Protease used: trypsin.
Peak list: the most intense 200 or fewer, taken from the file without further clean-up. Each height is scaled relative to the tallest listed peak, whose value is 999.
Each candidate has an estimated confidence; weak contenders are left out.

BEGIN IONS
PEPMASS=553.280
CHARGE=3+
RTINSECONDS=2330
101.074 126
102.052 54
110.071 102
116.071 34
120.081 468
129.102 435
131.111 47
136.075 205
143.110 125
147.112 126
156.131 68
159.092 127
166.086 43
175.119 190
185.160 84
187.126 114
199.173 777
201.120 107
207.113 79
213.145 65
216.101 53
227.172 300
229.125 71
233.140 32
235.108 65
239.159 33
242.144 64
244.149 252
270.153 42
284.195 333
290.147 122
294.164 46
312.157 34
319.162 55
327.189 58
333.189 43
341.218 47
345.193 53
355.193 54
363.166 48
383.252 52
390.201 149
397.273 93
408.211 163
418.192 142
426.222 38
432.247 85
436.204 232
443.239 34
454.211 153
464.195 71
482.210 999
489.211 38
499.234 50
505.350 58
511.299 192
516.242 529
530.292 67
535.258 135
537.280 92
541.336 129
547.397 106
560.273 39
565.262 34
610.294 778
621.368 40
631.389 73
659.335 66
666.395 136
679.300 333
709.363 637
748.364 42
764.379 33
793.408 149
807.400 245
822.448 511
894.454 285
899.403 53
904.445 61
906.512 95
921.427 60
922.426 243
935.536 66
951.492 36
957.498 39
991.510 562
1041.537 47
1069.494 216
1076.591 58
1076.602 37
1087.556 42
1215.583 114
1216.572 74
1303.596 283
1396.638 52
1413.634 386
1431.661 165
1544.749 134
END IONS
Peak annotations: y1 175.12, y2 290.15, y4 516.24, y5 679.30, y6 807.40, y7 922.43, y8 1069.49, y8++ 535.26, y10 1303.60, y11 1431.66, y12 1544.75, b2 227.17, y11-H2O 1413.63, QSF internal 363.17, immonium F 120.08, immonium Y 136.08
Sequence: LLQSFFDKYPEDR (secure)
Elemental formula: C77H112N18O23
Calculated monoisotopic mass: 1656.8148 Da
Backbone bonds with an ion: 10 of 12
Residues whose order the peaks leave open: S4-F5, P10-E11